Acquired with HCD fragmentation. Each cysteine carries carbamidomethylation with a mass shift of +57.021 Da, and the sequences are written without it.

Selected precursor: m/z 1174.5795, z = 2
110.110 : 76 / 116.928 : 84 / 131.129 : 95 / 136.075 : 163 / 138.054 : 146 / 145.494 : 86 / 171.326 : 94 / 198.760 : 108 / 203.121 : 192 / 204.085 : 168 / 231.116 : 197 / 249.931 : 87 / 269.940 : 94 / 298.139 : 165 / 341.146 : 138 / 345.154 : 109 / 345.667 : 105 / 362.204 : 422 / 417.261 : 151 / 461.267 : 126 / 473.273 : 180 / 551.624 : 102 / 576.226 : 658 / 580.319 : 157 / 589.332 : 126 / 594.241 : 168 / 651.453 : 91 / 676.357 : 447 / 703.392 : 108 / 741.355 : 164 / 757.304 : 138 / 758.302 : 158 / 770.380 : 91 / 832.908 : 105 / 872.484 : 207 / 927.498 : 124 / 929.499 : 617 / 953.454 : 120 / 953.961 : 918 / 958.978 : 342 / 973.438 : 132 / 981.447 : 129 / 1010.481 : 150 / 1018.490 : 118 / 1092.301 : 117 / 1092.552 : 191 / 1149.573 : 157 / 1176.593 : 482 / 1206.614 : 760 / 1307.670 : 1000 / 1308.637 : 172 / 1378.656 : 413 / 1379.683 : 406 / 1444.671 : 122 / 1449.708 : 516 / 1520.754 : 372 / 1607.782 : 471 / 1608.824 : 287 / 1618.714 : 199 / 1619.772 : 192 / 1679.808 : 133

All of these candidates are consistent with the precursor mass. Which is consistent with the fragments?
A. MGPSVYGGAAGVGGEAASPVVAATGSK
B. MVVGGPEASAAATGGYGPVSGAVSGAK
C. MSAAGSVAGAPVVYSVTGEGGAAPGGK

Best fit: B
Match counts for b and y ions: 0 for A, 15 for B and 0 for C.

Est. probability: 99%
Labelled peaks:
1307.670,y15+
1206.614,y14+
929.499,y11+
1449.708,y17+
1607.782,y19+
676.357,y8+
362.204,y4+
1520.754,y18+
872.484,y10+
231.116,b2+
203.121,a2+
1092.552,y12+
298.139,PEA internal
741.355,b8+
136.075,imm Y
1149.573,y13+
341.146,GGPE internal
589.332,y7+
461.267,y5+